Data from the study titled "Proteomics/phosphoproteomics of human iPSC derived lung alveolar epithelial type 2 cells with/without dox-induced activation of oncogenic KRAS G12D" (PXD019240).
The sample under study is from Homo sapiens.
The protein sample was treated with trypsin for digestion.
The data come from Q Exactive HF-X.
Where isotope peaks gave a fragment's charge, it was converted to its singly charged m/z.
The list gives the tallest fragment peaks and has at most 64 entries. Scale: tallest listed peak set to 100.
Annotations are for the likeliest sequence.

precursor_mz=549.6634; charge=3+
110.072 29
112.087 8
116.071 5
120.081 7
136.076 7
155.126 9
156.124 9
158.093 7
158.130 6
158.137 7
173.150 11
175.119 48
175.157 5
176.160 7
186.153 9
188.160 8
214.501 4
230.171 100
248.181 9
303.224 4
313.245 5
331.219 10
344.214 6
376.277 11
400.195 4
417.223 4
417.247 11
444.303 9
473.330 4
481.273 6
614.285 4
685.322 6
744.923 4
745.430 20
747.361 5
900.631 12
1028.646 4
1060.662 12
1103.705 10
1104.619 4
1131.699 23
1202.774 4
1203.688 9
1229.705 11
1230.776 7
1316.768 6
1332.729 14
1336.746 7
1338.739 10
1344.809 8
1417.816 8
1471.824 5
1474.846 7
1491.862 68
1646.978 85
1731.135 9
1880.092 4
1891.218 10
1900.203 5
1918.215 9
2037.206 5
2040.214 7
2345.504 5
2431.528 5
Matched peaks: 175.119 -> y1 +R; 417.223 -> y3 +NQ; 747.361 -> y6 +C[+57.0215]AV; 1104.619 -> y7 +K[+229.1629]; 1203.688 -> y8 +V; 1316.768 -> y9 +I; 331.219 -> b1 +[+229.1629]-T; 444.303 -> b2 +I; 900.631 -> b4 +VK[+229.1629]; 1060.662 -> b5 +C[+57.0215]; 1131.699 -> b6 +A; 1230.776 -> b7 +V; 1344.809 -> b8 +N; 158.093 -> y1-17; 400.195 -> y3-17; 303.224 -> a1; 1103.705 -> a6; 1202.774 -> a7; 1646.978 -> prec; 112.087 -> R-17 immonium; 230.171 -> tag ion
ID: [+229.1629]-TIVK[+229.1629]C[+57.0215]AVNQR
ID confidence: 0.99
Other contenders: -
PTMs: a TMT 6/10/11-plex tag on the N-terminus, a TMT 6/10/11-plex tag on K4 and carbamidomethylation on C5; Monoisotopic mass: 1645.9703 Da; Share of listed intensity explained: 49%; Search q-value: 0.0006